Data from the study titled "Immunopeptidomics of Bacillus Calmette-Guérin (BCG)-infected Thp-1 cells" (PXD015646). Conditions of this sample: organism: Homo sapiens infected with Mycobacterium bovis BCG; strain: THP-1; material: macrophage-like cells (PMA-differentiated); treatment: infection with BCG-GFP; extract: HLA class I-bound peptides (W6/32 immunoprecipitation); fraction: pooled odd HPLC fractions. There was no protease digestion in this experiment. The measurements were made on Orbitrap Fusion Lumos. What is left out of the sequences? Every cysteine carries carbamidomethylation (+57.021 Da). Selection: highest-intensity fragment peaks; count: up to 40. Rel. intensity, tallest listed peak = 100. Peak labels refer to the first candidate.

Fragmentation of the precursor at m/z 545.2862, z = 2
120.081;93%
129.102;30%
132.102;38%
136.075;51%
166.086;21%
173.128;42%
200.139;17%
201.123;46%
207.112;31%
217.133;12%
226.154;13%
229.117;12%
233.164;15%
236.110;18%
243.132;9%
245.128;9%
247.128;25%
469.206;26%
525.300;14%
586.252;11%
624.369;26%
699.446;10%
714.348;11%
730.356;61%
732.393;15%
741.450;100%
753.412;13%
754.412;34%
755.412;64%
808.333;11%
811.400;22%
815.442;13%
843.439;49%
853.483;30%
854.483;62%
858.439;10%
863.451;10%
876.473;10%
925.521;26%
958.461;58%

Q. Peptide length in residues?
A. Residues: 9.

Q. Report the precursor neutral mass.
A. By the relation M = (m/z − 1.00728) × 2, M is 1088.558 Da.

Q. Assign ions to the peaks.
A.
- 132.102: y1 +L
- 247.128: y2 +D
- 245.128: b2 +FP
- 730.356: b6
- 843.439: b7 +L
- 958.461: b8 +D
- 229.117: y2-H2O
- 217.133: a2
- 815.442: a7
- 586.252: internal-PEMLD
- 120.081: F immonium

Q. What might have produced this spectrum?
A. {"FPKPEMLDL": 0.99}

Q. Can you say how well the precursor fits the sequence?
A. We calculate m/z 545.2861, so the error is +0.2 ppm.